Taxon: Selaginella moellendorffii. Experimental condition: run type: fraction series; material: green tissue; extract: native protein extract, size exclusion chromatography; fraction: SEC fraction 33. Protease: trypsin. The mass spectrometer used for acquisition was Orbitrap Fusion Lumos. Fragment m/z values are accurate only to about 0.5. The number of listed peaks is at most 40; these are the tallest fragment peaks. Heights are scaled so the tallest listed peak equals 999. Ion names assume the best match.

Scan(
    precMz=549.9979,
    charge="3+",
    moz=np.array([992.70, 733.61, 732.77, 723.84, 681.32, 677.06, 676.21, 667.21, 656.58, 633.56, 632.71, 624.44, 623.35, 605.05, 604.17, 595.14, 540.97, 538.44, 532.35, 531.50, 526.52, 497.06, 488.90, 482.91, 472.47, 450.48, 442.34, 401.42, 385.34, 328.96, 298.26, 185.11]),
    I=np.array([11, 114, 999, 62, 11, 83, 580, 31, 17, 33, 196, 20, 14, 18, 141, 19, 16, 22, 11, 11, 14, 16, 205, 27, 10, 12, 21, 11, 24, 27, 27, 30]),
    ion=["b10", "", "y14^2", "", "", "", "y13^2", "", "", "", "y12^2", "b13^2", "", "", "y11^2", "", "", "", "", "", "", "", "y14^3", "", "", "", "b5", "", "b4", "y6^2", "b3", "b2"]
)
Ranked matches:
- ALISGPPIKDPSALLR - 99%
Modifications: none
Calculated monoisotopic mass: 1646.9719 Da
Mass error: -0.0 ppm
Intensity explained: 80%
Backbone bonds with an ion: 6 of 15
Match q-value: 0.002
Protein's organism: Selaginella moellendorffii
Cleavage: one end was not made by the enzyme
Residues the ladder does not order: A1-L2, P6-D10, P11-A13, L14-R16